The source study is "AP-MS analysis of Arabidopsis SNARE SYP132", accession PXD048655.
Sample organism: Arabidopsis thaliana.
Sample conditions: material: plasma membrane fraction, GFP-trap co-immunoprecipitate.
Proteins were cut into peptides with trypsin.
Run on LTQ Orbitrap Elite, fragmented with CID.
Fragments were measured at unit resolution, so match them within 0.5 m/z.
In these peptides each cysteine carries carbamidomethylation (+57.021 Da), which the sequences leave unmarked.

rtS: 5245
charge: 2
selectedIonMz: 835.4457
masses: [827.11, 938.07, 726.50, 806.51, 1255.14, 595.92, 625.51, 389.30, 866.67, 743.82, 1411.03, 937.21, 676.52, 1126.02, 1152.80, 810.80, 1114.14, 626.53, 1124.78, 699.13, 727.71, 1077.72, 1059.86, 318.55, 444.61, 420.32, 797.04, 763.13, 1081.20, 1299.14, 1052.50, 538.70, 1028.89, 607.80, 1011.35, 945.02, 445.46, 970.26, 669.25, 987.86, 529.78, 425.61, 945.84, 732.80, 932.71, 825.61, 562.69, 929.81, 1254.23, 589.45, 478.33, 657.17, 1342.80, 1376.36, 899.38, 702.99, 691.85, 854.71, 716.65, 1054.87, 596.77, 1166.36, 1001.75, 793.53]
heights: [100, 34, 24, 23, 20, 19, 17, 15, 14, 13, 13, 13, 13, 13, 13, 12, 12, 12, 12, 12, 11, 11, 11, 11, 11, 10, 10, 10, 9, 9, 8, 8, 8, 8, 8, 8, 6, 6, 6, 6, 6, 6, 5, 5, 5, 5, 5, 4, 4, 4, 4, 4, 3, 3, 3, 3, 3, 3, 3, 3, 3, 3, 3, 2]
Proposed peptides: {"IFGVEAEVVTSLMFK": "95%"}
Chemical formula: C78H124N16O22S; Monoisotopic mass: 1668.8797 Da; Precursor mass error: -1.7 ppm
Annotation:
y5+	625.51
y6+	726.50
y7+	825.61
y10+	1124.78
b3+	318.55
a4+	389.30
a6+	589.45